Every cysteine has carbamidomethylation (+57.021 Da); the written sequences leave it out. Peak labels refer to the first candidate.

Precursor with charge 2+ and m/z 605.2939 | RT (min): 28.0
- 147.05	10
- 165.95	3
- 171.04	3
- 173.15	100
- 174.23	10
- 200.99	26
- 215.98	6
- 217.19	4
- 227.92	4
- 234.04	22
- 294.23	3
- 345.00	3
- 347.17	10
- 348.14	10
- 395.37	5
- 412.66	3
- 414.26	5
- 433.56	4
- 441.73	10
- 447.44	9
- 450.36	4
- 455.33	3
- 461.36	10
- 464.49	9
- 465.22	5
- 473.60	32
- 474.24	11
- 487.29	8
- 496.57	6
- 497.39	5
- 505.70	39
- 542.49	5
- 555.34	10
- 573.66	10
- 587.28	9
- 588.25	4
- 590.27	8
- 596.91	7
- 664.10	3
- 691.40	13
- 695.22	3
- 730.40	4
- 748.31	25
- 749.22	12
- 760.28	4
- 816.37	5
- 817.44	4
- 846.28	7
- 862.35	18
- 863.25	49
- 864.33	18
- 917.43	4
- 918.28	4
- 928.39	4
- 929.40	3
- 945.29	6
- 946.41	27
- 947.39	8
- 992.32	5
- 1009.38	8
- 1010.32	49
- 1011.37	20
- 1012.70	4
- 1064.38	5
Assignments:
147.05  y1 +K
234.04  y2 +S
347.17  y3 +I
461.36  y4 +N
590.27  y5 +E
691.40  y6 +T
748.31  y7 +G
862.35  y8 +N
1009.38  y9 +M[Oxidation]
505.70  y9 2+
200.99  b2 +TV
348.14  b3 +M[Oxidation]
863.25  b8
215.98  y2-H2O
730.40  y7-H2O
992.32  y9-NH3
846.28  b8-NH3
173.15  a2
864.33  b8 iso1
Best candidate: TVM[Oxidation]NGTENISK [almost certain]
Modified residues: oxidation on M3; Source protein: Repeat protein (HMPREF0389_01703, E8RKA3); Protein positions: 45-55; Organism: Filifactor alocis; Observed mass: 1208.573 Da; Order not fixed by the main ion series: T1-V2

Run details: Sampled organism(s): Filifactor alocis. Recorded for this sample: material: cells; medium: fastidious anaerobe agar; time: 3 days; extract: tryptic digest (PreOmics iST). enzyme=trypsin. Peptides were fragmented with HCD and the spectra were recorded on Orbitrap Fusion. Expect fragment mass errors of up to 0.5 m/z.